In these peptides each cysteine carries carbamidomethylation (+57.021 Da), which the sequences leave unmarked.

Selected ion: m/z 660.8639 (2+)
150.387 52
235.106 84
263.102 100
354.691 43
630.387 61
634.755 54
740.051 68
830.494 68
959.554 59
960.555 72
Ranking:
1. DFVETVTQLIR (prob. 0.90)
Formula: C59H97N15O19
Precursor mass error: +3.6 ppm
Explained intensity: 56%
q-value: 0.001
Ion assignments: 235.106: a2 | 263.102: b2 | 630.387: y5 | 830.494: y7 | 959.554: y8

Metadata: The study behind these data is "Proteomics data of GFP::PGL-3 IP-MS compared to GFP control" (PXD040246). The sample under study is from Caenorhabditis elegans. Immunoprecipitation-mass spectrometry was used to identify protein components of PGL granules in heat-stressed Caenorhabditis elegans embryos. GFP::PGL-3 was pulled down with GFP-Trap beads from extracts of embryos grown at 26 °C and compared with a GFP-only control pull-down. Enzyme: trypsin. Instrument used: Orbitrap Exploris 480. Fragmentation used: HCD.